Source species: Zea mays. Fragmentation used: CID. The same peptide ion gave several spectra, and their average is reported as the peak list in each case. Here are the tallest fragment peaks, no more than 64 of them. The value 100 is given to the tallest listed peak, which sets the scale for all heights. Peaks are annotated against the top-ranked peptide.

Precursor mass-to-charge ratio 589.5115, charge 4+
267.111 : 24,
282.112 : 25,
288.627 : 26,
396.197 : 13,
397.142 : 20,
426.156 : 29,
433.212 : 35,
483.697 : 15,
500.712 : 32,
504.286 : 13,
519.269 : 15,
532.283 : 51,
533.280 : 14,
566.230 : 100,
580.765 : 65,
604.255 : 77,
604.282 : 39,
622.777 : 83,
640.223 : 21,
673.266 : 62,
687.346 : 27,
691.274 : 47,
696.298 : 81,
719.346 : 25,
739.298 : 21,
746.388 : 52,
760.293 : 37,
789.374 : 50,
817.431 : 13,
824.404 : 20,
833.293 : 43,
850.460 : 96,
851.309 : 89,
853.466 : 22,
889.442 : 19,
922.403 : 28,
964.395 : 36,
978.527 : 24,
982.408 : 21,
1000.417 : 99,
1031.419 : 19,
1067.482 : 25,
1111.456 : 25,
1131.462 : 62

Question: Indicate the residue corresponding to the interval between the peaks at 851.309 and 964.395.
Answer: The gap is 113.086, which matches leucine or isoleucine (L/I), residue mass 113.084.

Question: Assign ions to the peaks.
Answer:
b5^2	267.11
b3	282.11
int(SDGH)	397.14
b8^2	426.16
y9^2	500.71
y10^2	566.23
b6	604.26
y5	604.28
y11^2	622.78
b7-18	673.27
b7	691.27
y12^2	696.30
b8-18	833.29
b8	851.31
b9	964.40
y9-18	982.41
y9	1000.42
b10	1111.46
y10	1131.46

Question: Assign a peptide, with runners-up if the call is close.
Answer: GHSHNASC[Carbamidomethyl]IFLMSDGHENVDK
Conf.: 0.99

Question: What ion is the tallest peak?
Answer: Peak m/z 566.230 -> y10^2: the last 10 residues (MSDGHENVDK), charge 2+.